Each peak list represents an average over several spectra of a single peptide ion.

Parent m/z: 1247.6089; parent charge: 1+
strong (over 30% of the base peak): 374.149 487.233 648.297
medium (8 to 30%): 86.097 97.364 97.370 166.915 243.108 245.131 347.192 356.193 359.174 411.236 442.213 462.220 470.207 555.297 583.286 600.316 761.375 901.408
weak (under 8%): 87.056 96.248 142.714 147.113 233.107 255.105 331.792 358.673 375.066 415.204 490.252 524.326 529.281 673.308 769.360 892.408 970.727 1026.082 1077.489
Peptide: IGANMIWDAEK (confident)
Modified residues: none
Calculated monoisotopic mass: 1246.6016 Da
Matched intensity: 68%
Organism: Escherichia coli
Residues the ladder does not order: I1-G2, A3-N4, A9-E10
Marked peaks:
y1: 147.113
y3: 347.192
y4: 462.220
y5: 648.297
y6: 761.375
y7: 892.408
y9: 1077.489
b4: 356.193
b5: 487.233
b6: 600.316
b8: 901.408
b5-NH3: 470.207
b6-NH3: 583.286
b7-NH3: 769.360
internal-GAN: 243.108
internal-MI: 245.131
internal-NMI: 359.174
internal-GANM: 374.149
imm. L/I: 86.097
imm. N: 87.056

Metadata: The sample analysed here came from Escherichia coli. Fragmentation mode: HCD.